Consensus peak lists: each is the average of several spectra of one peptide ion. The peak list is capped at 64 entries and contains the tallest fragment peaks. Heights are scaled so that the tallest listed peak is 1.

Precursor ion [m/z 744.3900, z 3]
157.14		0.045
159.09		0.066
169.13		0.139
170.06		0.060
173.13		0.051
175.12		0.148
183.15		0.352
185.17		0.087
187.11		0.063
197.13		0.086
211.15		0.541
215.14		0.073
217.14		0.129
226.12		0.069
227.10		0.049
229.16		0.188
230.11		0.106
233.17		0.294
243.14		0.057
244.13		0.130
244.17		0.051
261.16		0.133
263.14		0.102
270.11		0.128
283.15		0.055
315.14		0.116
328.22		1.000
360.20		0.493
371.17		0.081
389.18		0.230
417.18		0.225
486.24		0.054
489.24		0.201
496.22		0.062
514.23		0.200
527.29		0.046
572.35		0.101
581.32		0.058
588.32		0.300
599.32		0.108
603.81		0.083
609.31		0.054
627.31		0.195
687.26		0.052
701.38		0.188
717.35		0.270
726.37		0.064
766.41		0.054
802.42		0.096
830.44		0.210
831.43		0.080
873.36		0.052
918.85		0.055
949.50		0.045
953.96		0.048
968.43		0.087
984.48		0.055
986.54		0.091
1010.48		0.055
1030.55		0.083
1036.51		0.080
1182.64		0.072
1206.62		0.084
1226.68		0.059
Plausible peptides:
1) IFTEDGVS(+43.01)IPVTVIEVEANR (prob. 90%)
Mods: carbamylation on S8; Share of listed intensity explained: 27%; Backbone bonds with an ion: 9 of 19; Order not fixed by the main ion series: I1-F2, T3-I9, P10-V11, T12-V13, A18-N19
Interpreted peaks: 175.12: y1; 233.17: a2; 261.16: b2; 315.14: internal EAN; 360.20: y3; 489.24: y4; 588.32: y5; 717.35: y6; 830.44: y7; 1030.55: y9; 1226.68: y11

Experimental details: Source organism: Escherichia coli. Dissociation method: HCD.